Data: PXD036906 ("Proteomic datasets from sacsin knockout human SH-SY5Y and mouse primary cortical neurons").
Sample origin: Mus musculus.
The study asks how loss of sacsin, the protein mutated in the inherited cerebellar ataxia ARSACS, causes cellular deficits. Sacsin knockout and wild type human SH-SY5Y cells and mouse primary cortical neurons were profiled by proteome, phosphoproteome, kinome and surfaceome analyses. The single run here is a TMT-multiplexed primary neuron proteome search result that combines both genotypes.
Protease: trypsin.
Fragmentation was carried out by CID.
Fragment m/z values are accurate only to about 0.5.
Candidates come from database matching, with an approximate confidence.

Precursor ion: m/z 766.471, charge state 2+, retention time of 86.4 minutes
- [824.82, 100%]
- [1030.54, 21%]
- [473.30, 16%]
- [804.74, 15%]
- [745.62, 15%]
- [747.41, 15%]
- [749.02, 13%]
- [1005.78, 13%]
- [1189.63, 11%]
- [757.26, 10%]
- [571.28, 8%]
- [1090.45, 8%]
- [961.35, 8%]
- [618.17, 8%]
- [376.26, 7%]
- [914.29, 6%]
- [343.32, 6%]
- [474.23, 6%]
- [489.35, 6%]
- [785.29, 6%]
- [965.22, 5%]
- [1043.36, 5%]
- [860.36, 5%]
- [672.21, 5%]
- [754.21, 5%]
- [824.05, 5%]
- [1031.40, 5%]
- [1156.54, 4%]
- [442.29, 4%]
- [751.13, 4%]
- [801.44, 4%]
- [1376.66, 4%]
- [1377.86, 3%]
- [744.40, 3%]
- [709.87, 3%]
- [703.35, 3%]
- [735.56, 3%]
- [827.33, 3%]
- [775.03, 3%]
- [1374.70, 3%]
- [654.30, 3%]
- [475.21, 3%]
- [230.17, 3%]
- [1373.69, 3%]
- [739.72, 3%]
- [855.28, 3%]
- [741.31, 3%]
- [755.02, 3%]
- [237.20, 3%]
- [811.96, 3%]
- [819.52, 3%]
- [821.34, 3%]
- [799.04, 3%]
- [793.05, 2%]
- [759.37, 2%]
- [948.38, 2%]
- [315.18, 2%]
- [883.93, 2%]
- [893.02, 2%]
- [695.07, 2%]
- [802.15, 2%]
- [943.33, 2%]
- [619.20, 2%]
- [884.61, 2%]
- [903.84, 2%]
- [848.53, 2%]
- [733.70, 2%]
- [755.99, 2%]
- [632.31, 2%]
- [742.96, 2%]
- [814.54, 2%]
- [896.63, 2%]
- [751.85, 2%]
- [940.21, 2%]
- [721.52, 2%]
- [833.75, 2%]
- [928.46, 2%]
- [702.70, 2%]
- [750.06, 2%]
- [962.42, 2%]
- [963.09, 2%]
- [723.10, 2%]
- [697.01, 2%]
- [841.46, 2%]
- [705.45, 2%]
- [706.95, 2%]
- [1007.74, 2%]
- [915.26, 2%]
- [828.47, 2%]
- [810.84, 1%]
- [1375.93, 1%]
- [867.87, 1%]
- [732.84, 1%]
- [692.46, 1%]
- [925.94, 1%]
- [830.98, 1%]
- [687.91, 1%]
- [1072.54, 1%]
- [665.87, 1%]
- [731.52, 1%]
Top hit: (+229.16)-IVETIEELK(+229.16) [near certain, 99%]
PTMs: a TMT 6/10/11-plex tag on the N-terminus and a TMT 6/10/11-plex tag on K9; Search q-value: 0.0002; Protein match: Zinc finger MYM-type protein 3 (Zmym3, Q9JLM4); Taxon: Mus musculus; Residues whose order the peaks leave open: none
Labelled peaks: 315.18 (a1+), 376.26 (y1+), 442.29 (b2+), 489.35 (y2+), 571.28 (b3+), 618.17 (y3+), 619.20 (y3+ isotope), 654.30 (b4-H2O+), 672.21 (b4+), 747.41 (y4+), 757.26 (prec-H2O++), 785.29 (b5+), 860.36 (y5+), 914.29 (b6+), 915.26 (b6+ isotope), 943.33 (y6-H2O+), 961.35 (y6+), 962.42 (y6+ isotope), 1043.36 (b7+), 1090.45 (y7+), 1156.54 (b8+), 1189.63 (y8+)